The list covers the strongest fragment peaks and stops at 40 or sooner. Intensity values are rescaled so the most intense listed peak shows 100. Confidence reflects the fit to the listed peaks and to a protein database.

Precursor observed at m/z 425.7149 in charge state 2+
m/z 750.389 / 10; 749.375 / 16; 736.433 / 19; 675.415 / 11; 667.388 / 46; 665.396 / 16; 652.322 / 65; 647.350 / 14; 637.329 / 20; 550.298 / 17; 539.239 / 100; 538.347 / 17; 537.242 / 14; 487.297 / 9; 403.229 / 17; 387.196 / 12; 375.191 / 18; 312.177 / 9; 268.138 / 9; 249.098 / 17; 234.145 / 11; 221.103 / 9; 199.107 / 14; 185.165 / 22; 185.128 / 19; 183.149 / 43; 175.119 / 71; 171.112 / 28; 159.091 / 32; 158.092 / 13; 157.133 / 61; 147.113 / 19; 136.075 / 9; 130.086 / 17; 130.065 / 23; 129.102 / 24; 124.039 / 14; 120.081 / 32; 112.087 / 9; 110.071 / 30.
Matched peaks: 175.119 y_1 | 539.239 y_4 | 652.322 y_5 | 749.375 y_6 | 375.191 y_6++ | 199.107 b_2 | 158.092 y_1-NH3 | 171.112 a_2 | 112.087 Imm-R-NH3 | 120.081 Imm-F
Likeliest peptide: TPIGC(cam)FR - 95%
Modifications: carbamidomethylation on C5
Monoisotopic mass: 849.4167 Da
Error: -1.7 ppm
Share of listed intensity explained: 38%
Order not fixed by the main ion series: G4-F6

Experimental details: Peptides were generated by digestion with trypsin. Fragmentation by HCD; spectra measured on Q Exactive HF.